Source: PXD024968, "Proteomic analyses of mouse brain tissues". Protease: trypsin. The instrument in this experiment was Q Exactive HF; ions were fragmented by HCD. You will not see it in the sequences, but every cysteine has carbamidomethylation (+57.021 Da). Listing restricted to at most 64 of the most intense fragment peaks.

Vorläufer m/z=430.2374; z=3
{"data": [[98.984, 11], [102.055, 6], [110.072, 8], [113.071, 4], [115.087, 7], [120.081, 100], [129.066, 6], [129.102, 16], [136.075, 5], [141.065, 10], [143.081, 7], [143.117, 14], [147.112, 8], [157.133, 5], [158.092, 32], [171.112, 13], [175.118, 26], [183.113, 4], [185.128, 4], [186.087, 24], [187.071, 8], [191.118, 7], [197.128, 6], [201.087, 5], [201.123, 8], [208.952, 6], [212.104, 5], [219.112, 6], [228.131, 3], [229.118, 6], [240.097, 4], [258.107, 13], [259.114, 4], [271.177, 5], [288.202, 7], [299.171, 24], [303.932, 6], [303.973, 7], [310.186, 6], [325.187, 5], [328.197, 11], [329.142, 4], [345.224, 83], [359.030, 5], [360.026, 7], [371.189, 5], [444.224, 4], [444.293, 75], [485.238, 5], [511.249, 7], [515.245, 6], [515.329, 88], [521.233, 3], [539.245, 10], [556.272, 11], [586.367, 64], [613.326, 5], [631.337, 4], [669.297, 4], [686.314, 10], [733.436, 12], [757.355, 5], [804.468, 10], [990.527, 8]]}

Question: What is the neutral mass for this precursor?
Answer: 1287.690 Da; that is (m/z − 1.00728) times 3.

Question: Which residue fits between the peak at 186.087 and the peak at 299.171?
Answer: Between the peaks lies a gap of 113.084, matching leucine or isoleucine (L/I), for which the residue mass is 113.084.

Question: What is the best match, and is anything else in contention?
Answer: NAIGEAFAAVGLR
Posterior probability: 0.99

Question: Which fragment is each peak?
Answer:
120.081 → imm. F
515.329 → y5
345.224 → y3
444.293 → y4
586.367 → y6
158.092 → a2
175.118 → y1
186.087 → b2
299.171 → b3
143.117 → int IG-CO
258.107 → int GEA
171.112 → int IG
733.436 → y7
556.272 → b6
328.197 → y3-NH3
804.468 → y8
686.314 → b7-NH3
539.245 → b6-NH3
990.527 → y10
187.071 → int GE
115.087 → int AA-CO
143.081 → int AA
191.118 → int AF-CO
288.202 → y2
219.112 → int AF
102.055 → imm. E
157.133 → int AI-CO
201.087 → int EA
757.355 → b8-NH3
371.189 → int AIGE
485.238 → b5
271.177 → a3
240.097 → int GEA-H2O
185.128 → int AI

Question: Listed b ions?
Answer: b2, b3, b5 and b6.

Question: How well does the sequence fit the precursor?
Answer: The m/z should be 430.2385 in theory, so the error is -2.5 ppm.